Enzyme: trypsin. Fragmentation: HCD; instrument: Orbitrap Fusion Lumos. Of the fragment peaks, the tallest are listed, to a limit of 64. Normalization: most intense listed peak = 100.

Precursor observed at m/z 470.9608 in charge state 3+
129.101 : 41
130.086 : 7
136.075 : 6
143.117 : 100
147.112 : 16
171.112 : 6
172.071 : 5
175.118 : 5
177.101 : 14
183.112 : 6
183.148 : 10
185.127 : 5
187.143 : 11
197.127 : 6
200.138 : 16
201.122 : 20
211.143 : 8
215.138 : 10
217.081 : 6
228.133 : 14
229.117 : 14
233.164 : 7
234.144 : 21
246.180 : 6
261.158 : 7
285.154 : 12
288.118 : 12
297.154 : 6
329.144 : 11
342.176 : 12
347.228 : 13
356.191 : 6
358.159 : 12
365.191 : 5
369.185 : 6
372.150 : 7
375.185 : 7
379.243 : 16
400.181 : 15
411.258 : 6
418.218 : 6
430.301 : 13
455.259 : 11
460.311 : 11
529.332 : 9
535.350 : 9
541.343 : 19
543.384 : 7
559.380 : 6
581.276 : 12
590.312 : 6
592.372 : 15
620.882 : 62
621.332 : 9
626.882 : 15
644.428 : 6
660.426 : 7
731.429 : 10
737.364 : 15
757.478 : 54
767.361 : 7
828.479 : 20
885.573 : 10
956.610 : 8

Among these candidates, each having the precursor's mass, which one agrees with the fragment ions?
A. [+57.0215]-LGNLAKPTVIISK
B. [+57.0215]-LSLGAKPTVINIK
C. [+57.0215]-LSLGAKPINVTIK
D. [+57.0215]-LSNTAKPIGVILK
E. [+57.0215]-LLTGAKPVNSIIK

Option A: [+57.0215]-LGNLAKPTVIISK.

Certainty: good, 90%
Peak annotations: 147.112 y1 +K; 234.144 y2 +S; 347.228 y3 +I; 460.311 y4 +I; 559.380 y5 +V; 660.426 y6 +T; 757.478 y7 +P; 379.243 y7++; 885.573 y8 +K; 956.610 y9 +A; 535.350 y10++ +L; 592.372 y11++ +N; 620.882 y12++ +G; 171.112 b1 +[+57.0215]-L; 228.133 b2 +G; 342.176 b3 +N; 455.259 b4 +L; 129.101 y1-H2O; 130.086 y1-NH3; 143.117 a1; 200.138 a2; 172.071 GN internal; 183.112 TV-H2O internal; 185.127 LA internal; 201.122 TV internal; 285.154 GNL internal; 356.191 GNLA internal; 411.258 PTVI internal